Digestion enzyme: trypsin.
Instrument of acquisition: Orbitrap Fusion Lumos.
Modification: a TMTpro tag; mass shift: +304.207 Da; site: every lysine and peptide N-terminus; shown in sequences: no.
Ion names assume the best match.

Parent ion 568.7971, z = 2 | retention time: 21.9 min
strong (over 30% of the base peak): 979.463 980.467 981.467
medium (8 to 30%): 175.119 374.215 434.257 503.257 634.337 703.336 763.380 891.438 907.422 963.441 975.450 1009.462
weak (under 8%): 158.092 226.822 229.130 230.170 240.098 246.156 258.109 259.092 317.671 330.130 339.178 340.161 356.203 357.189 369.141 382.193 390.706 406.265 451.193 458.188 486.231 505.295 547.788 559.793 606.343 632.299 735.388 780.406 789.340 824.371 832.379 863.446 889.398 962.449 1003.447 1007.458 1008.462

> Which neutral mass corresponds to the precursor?
Taking the proton mass 1.00728 off the m/z and then multiplying by 2 gives 1135.580 Da.

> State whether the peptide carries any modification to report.
No.

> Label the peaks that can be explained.
175.119 y(1); 246.156 y(2); 374.215 y(3); 503.257 y(4); 632.299 y(5); 703.336 y(6); 434.257 b(1); 505.295 b(2); 634.337 b(3); 763.380 b(4); 891.438 b(5); 158.092 y(1)-NH3; 229.130 y(2)-NH3; 356.203 y(3)-H2O; 357.189 y(3)-NH3; 486.231 y(4)-NH3; 406.265 a(1); 606.343 a(3); 735.388 a(4); 863.446 a(5); 559.793 precursor-H2O++; 330.130 int AEE; 458.188 int AEEQ

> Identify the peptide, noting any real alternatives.
EAEEQAR - almost certain

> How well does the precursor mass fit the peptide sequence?
The theoretical m/z is 568.7970, which gives an error of +0.2 ppm.

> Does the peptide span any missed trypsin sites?
No.

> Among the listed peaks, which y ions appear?
y1, y2, y3, y4, y5 and y6.

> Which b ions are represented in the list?
b1, b2, b3, b4 and b5.